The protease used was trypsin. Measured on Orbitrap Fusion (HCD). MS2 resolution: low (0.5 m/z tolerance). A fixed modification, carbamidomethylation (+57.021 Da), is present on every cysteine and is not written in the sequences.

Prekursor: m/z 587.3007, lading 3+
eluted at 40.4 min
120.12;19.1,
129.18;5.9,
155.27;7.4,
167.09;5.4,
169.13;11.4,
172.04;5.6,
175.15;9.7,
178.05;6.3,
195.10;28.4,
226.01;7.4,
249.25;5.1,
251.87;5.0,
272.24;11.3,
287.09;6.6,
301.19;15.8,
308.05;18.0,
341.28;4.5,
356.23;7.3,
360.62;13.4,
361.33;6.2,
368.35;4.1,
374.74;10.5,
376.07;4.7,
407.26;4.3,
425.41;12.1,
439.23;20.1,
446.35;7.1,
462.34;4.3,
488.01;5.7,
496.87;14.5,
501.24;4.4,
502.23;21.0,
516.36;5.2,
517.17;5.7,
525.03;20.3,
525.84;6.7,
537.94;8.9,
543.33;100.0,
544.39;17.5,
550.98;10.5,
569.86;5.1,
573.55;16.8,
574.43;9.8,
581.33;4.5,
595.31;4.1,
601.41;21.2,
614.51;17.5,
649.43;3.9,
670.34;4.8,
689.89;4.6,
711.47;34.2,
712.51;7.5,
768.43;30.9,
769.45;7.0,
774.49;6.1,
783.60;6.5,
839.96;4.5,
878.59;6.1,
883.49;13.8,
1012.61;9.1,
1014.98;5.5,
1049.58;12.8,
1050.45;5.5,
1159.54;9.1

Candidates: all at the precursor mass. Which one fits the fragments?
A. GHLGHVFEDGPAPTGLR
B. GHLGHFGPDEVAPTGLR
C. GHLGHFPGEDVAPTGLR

A
Matches (b and y ions) = 24 for A, 12 for B and 13 for C.

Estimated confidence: secure, 99%
Matched peaks:
m/z 175.15: y1
m/z 446.35: y4
m/z 543.33: y5
m/z 272.24: y5++
m/z 614.51: y6
m/z 711.47: y7
m/z 356.23: y7++
m/z 768.43: y8
m/z 883.49: y9
m/z 1012.61: y10
m/z 1159.54: y11
m/z 783.60: y15++
m/z 195.10: b2
m/z 502.23: b5
m/z 601.41: b6
m/z 301.19: b6++
m/z 374.74: b7++
m/z 496.87: b9++
m/z 1049.58: b10
m/z 774.49: y15-H2O++
m/z 167.09: a2
m/z 308.05: b3 or y6++
m/z 439.23: b8++ or b13+++
m/z 120.12: imm. F
m/z 544.39: y5 13C
m/z 712.51: y7 13C
m/z 769.45: y8 13C
m/z 1050.45: b10 13C